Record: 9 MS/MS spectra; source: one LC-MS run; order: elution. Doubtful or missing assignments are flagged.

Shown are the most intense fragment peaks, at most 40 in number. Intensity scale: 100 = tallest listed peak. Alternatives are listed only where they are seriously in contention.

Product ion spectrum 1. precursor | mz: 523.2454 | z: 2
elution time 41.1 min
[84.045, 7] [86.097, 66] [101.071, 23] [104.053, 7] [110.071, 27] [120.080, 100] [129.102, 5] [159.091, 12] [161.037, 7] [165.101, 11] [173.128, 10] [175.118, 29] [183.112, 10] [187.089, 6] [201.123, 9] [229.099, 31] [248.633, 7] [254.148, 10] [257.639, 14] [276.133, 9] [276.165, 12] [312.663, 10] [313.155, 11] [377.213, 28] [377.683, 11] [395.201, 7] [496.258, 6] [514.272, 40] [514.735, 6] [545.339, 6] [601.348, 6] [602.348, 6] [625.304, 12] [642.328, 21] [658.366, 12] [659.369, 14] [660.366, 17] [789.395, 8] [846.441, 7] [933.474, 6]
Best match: C(pyrocam)IFQHTTR
Certainty: 75%
Observed mass: 1044.476 Da
Explained peaks:
imm(Q-NH3) 84.05
imm(L/I) 86.10
imm(Q) 101.07
imm(H) 110.07
imm(F) 120.08
y(1) 175.12
a(2) 229.10
y(4)-H2O++ 248.63
y(4)++ 257.64
int. FQ 276.13
y(2) 276.17
y(5)-H2O++ 312.66
y(5)-NH3++ 313.16
y(3) 377.21
y(6)++ 395.20
y(4)-H2O 496.26
y(4) 514.27
parent-NH3++ 514.74
y(5)-NH3 625.30
y(5) 642.33
y(6) 789.40

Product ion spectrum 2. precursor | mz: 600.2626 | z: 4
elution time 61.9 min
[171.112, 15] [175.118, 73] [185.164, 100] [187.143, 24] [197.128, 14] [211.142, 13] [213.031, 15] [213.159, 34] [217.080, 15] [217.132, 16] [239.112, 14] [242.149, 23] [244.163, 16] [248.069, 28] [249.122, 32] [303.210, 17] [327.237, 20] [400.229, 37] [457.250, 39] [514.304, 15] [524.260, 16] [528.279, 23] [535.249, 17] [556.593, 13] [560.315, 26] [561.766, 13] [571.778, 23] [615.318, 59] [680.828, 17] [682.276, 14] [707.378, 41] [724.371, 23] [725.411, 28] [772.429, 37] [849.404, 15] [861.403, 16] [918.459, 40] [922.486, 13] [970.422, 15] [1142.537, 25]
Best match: LVSC(cam)SEDDMFASHGHSIWYR via the M+1 peak
Certainty: 90%
Species: Nitrospira moscoviensis; Observed mass: 2397.021 Da (M+1 peak)
Explained peaks:
y(1) 175.12
a(2) 185.16
b(2) 213.16
y(3) 524.26
y(9)++ 571.78
y(11)++ 680.83
y(5) 724.37
y(7) 918.46
y(9) 1142.54

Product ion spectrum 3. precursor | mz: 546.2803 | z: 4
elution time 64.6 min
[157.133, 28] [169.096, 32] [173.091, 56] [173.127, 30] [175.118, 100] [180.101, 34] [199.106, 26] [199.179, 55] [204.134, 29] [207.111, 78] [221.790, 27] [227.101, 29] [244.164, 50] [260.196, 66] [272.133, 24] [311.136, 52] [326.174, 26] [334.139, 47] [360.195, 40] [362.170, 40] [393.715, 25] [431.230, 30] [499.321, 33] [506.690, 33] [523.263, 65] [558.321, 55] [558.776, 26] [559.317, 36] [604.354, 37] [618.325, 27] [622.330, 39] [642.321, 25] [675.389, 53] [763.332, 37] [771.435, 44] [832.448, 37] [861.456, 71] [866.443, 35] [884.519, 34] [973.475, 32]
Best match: AYGERGELPSFIGEAGPFRK via the M+1 peak
Certainty: 90%
Species: Nitrospira moscoviensis; Observed mass: 2181.092 Da (M+1 peak)
Explained peaks:
a(2) 207.11
y(7)-H2O++ 393.72
y(8)++ 431.23
y(5) 604.35
y(6) 675.39
b(7) 763.33
y(8) 861.46
b(9) 973.48

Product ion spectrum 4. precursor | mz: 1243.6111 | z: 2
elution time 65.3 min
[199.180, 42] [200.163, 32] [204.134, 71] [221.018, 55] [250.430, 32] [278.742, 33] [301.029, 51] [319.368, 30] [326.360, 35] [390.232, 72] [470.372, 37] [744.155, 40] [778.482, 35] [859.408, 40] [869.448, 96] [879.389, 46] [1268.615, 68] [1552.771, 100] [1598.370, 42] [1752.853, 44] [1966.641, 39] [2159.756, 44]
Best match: ILGSC(cam)MATVGQVGNLDHENVSVGK via the M+1 peak
Certainty: 90%
Species: Nitrospira moscoviensis; Observed mass: 2485.208 Da (M+1 peak)
Explained peaks:
a(2) 199.18
y(2) 204.13
y(4) 390.23
y(8) 869.45
y(12) 1268.62
y(15) 1552.77
y(17) 1752.85

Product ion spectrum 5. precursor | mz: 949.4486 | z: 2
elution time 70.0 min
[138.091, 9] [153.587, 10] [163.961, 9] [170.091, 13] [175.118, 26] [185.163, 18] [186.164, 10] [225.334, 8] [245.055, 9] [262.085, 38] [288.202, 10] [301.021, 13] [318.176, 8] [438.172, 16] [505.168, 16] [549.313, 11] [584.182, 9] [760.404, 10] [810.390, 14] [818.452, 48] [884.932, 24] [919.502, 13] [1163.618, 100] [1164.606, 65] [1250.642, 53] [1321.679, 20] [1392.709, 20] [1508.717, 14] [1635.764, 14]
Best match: NM(ox)QDAASPFTPTAGFGIR via the M+1 peak
Certainty: 99%
Species: Nitrospira moscoviensis; Observed mass: 1896.883 Da (M+1 peak)
Explained peaks:
y(1) 175.12
b(2)-NH3 245.06
b(2) 262.09
y(2) 288.20
b(4) 505.17
y(5) 549.31
y(8) 818.45
y(9) 919.50
y(11) 1163.62
y(12) 1250.64
y(13) 1321.68
y(14) 1392.71

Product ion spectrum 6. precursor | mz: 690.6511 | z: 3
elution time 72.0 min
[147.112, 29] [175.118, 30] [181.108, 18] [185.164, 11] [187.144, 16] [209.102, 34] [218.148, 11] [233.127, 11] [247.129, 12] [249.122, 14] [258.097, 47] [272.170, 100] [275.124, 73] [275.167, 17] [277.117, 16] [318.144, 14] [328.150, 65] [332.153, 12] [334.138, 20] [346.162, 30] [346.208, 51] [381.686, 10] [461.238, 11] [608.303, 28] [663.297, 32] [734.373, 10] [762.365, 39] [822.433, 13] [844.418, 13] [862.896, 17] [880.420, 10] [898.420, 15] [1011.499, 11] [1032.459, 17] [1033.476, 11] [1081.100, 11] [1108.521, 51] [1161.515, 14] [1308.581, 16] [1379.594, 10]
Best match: unassigned
Observed mass: 2068.931 Da

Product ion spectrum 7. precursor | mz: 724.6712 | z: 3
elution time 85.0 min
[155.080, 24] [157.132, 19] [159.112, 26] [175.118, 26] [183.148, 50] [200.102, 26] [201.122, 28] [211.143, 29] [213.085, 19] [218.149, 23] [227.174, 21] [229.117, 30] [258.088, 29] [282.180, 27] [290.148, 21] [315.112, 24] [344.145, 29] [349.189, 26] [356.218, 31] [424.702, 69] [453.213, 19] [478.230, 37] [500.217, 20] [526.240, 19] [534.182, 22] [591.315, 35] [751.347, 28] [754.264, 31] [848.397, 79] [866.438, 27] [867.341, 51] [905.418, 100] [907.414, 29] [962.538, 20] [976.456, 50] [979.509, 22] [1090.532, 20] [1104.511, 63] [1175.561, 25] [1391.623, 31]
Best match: IDDYSAM(ox)AIAGAAGPC(cam)IEMAK via the M+1 peak
Certainty: 90%
Species: Nitrospira moscoviensis; Observed mass: 2170.992 Da (M+1 peak)
Explained peaks:
int. GP 155.08
int. AGA 200.10
a(2) 201.12
y(2) 218.15
b(2) 229.12
int. PC(cam) 258.09
int. GPC(cam) 315.11
b(3) 344.15
y(3) 349.19
y(7)++ 424.70
y(8)++ 453.21
y(4) 478.23
int. PC(cam)IE 500.22
y(5) 591.32
y(6) 751.35
y(7) 848.40
y(8) 905.42
y(9) 976.46
y(11) 1104.51

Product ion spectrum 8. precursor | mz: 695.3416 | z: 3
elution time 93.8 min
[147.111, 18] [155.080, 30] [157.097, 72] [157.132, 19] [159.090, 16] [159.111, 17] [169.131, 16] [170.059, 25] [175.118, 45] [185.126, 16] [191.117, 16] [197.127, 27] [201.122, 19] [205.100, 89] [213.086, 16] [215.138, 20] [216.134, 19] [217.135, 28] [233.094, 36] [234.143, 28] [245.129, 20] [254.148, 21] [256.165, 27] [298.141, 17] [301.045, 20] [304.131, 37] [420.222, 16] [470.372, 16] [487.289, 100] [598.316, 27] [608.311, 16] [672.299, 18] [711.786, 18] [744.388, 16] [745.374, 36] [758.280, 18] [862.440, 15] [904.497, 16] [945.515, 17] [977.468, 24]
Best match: TMAIADSLFGVTMEEPGVSK via the M+1 peak
Certainty: 90%
Species: Nitrospira moscoviensis; Observed mass: 2083.003 Da (M+1 peak)
Explained peaks:
y(1) 147.11
int. PG 155.08
int. GV 157.10
int. AI-CO 157.13
int. AI 185.13
int. SL 201.12
a(2) 205.10
y(2)-H2O 216.13
b(2) 233.09
y(2) 234.14
int. PGV 254.15
int. AIA 256.17
b(3) 304.13
y(5) 487.29
y(6)-H2O 598.32
b(7)-H2O 672.30
y(7) 745.37
y(9) 977.47

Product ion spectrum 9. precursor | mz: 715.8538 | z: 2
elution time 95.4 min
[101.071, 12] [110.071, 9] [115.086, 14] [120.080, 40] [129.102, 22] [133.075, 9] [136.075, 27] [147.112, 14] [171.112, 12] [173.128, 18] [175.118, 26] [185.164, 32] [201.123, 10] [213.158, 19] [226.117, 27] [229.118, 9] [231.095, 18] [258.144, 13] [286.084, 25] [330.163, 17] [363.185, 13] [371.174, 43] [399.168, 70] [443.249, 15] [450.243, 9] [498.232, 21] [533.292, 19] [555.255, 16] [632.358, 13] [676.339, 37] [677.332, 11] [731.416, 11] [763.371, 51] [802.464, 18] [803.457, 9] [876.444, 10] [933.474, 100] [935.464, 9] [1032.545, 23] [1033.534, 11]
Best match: C(pyrocam)AALVGLSPEQFR
Certainty: 70%
Observed mass: 1429.693 Da
Explained peaks:
imm(Q) 101.07
imm(F) 120.08
int. GL 171.11
int. LS-CO 173.13
y(1) 175.12
int. LV-CO 185.16
int. LS 201.12
int. LV 213.16
int. GLS 258.14
b(3) 286.08
a(4) 371.17
b(4) 399.17
y(3) 450.24
b(5) 498.23
b(6) 555.26
y(5) 676.34
y(6) 763.37
y(8) 933.47
y(9) 1032.55

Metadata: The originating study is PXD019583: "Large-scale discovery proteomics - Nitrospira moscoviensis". The biological material was derived from Nitrospira moscoviensis. The sample: run type: fraction series; strain: M-1; genome: NZ_CP011801.1; material: cells; medium: NOB mineral salts medium with nitrite; setting: membrane bioreactor, steady state; extract: soluble protein fraction, high pH reversed-phase fractionated; fraction: high pH fraction 6. Proteolysis was carried out with trypsin. Tandem mass spectra were obtained on Q Exactive.